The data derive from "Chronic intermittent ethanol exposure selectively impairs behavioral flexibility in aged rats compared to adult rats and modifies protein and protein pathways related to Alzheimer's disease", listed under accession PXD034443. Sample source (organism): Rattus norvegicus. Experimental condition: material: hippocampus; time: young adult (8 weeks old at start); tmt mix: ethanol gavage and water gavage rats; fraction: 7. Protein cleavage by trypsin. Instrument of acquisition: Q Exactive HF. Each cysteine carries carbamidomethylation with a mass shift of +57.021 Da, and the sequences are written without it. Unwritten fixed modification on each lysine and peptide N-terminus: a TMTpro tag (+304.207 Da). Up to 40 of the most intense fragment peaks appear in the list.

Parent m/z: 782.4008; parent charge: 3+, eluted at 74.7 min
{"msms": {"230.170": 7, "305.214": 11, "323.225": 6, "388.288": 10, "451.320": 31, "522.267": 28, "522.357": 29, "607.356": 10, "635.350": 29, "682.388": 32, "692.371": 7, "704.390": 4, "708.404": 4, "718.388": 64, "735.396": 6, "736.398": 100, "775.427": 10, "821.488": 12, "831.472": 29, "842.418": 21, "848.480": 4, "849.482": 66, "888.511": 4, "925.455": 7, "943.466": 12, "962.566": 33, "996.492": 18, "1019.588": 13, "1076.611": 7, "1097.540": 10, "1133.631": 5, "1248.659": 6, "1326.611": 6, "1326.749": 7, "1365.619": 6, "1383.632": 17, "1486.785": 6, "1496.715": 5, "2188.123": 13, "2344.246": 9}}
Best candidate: GCITIIGGGDT[-18.0106]ATCCAK [55%] or GCITIIGGGDTAT[-18.0106]CCAK [25%]
Same sequence; the site is what is uncertain.
Neutral mass: 2344.181 Da
Ions assigned, assuming the first: whole tag (305.214), y1 (451.320), b2 (522.267), y2 (522.357), a3 (607.356), b3 (635.350), y3 (682.388), a4 (708.404), b4-H2O (718.388), b4 (736.398), a5 (821.488), b5-H2O (831.472), y4 (842.418), b5 (849.482), y5-H2O (925.455), y5 (943.466), b6 (962.566), y6-H2O (996.492), b7 (1019.588), b8 (1076.611), y7 (1097.540), b9 (1133.631), b10 (1248.659), y10 (1326.611), y11-H2O (1365.619), y11 (1383.632), y12 (1496.715)